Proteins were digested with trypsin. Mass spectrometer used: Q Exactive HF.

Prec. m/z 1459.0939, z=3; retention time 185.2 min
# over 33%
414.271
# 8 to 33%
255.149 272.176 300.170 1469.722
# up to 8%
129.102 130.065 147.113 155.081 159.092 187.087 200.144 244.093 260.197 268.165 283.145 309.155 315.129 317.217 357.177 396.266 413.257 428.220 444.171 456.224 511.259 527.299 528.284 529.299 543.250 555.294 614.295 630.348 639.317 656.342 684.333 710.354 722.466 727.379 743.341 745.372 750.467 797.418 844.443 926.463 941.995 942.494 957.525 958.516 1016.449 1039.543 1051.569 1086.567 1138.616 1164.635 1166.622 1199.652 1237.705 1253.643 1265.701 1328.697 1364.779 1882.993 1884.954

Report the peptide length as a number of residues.
Residue count: 38.

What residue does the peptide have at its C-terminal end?
Lysine (K)

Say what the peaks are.
129.102 is y1-H2O, 147.113 is y1, 155.081 is internal PG, 159.092 is W immonium, 244.093 is internal DQ, 260.197 is y2, 268.165 is internal PGL, 272.176 is a2, 300.170 is b2, 309.155 is internal PPN, 315.129 is internal DQA, 317.217 is y3, 357.177 is internal IDQ, 413.257 is b3, 414.271 is y4, 444.171 is internal DQAE, 456.224 is internal PPNF, 528.284 is b4, 529.299 is y5, 555.294 is internal PPNFV, 630.348 is y6, 639.317 is b5-NH3, 656.342 is b5, 684.333 is internal PPNFVE, 710.354 is b6-NH3, 727.379 is b6, 745.372 is y7, 844.443 is y8, 941.995 is y17++, 942.494 is y17++ 13C, 957.525 is y9, 1016.449 is b8, 1086.567 is y10, 1199.652 is y11, 1328.697 is y12, 1882.993 is y17

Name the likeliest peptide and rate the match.
WLIDQAEC(cam)IVTLWDNRPIAVVPPNFVELEIVDTDPGLK
P(correct): 99%

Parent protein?
Elongation factor P (efp, B4EXC9, Proteus mirabilis), residues 106 to 143.

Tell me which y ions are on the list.
y1, y2, y3, y4, y5, y6, y7, y8, y9, y10, y11, y12 and y17.

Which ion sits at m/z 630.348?
For m/z 630.348, the assignment is y6: the last 6 residues (TDPGLK), charge 1+.